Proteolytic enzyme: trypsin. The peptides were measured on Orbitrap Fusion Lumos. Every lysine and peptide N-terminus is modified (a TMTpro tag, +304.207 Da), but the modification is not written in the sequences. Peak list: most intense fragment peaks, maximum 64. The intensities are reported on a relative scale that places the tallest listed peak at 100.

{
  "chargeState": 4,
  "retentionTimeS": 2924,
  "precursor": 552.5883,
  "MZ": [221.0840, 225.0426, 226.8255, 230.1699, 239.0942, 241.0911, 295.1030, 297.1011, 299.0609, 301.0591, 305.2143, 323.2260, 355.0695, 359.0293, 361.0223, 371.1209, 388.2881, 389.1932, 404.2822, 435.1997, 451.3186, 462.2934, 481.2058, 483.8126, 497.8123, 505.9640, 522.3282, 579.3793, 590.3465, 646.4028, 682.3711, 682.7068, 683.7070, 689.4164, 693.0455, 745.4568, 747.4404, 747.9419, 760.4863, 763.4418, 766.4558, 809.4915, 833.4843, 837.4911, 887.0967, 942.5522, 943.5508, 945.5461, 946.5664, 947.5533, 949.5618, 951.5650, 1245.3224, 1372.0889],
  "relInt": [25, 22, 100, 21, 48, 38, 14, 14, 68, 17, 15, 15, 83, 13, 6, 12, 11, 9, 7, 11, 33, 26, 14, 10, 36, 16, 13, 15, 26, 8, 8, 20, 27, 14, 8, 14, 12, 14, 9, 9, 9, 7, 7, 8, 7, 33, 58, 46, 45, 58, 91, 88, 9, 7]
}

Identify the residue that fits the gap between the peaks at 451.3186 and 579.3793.
That is a gap of 128.0607, so it matches glutamine (Q) (residue mass 128.0586).

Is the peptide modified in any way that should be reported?
No, nothing to report.

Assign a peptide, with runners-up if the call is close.
VADVHKEQLQK 0.99

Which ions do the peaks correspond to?
y5 (949.5618), y1 (451.3186), b3 (590.3465), b8³⁺ (505.9640), y2 (579.3793), intact tag (305.2143), b4 (689.4164), y8²⁺ (809.4915), b1 (404.2822)

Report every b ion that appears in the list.
b1, b3, b4 and b8.